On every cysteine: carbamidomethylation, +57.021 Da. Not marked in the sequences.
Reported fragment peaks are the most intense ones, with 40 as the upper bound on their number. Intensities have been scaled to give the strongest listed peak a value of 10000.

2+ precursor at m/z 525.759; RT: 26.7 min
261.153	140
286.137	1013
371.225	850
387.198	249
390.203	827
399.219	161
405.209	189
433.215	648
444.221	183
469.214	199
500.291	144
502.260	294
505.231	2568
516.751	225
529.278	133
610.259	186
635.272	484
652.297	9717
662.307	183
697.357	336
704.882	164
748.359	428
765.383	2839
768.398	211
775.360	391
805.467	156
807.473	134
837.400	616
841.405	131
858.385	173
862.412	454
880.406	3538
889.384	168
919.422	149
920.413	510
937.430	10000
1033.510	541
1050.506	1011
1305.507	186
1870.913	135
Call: LGDLFDTNR 0.99
Theoretical neutral mass: 1049.5142 Da
Explained intensity: 84%
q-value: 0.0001
Protein: Signal recognition particle subunit SRP14 (PDIGIT_LOCUS8042, A0A9W4UHT8)
Observed mass: 1049.503 Da
Labelled peaks:
286.14: b3
371.23: a4
390.20: y3
399.22: b4
469.21: y8^2
505.23: y4
516.75: precursor-H2O^2
635.27: y5-NH3
652.30: y5
748.36: y6-NH3
765.38: y6
858.39: b8-H2O
880.41: y7
919.42: y8-H2O
937.43: y8
1050.51: precursor

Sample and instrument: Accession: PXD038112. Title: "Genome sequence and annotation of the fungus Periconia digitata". Species: Periconia digitata. Recorded for this sample: strain: Y3 (CNCM I-4278); material: mycelium. Proteins were digested with trypsin. These spectra were measured on timsTOF Pro.